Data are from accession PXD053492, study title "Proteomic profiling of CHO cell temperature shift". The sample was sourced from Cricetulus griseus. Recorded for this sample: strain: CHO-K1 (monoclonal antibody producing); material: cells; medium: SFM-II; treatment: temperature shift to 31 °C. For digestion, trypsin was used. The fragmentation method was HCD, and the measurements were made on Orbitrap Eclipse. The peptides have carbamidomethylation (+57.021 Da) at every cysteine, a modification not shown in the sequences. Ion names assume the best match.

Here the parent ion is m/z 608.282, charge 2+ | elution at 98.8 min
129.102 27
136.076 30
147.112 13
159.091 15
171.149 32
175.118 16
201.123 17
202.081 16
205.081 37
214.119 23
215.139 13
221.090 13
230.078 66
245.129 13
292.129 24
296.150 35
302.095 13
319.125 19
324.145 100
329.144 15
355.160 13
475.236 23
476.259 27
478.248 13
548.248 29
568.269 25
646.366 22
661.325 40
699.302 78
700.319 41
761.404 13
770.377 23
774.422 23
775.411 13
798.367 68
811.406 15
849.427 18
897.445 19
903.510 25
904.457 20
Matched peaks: y2 = 205.081, y3 = 319.125, b2 = 324.145, b4 = 568.269, b5 = 699.302, b6 = 798.367, b7 = 897.445, y3-NH3 = 302.095, a2 = 296.150, a6 = 770.377, int. VND = 329.144, int. PFMV = 475.236, imm W = 159.091
Sequence: HWPFMVVNDA
Chance of being right: 99%
Modified residues: none; Share of listed intensity explained: 43%; Backbone bonds with an ion: 6 of 9; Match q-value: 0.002; Peptide ends: one end was not made by the enzyme; Order not fixed by the main ion series: H1-W2, P3-F4, D9-A10